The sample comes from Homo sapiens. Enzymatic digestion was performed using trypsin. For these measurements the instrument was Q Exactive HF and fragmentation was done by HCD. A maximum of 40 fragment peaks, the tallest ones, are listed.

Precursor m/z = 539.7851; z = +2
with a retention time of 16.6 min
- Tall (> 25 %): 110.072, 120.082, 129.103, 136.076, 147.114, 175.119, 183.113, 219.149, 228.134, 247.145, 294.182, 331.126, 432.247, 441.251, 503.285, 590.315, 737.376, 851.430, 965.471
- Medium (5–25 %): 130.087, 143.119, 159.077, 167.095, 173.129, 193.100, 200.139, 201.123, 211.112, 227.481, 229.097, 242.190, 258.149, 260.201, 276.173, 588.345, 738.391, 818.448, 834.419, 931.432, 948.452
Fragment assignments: 147.114: y1, 260.201: y2, 432.247: y3, 503.285: y4, 590.315: y5, 737.376: y6, 851.430: y7, 965.471: y8, 228.134: b2, 129.103: y1-H2O, 130.087: y1-NH3, 948.452: y8-NH3, 200.139: a2, 159.077: int(SA), 331.126: int(SAD[+57.0215]), 120.082: imm F
Rank 1: INNFSAD[+57.0215]IK (good)
Mods: carbamidomethylation on D7
Precursor error: +9.4 ppm
Matched intensity: 51%
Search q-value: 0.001
Species: Homo sapiens
Order taken from the database: none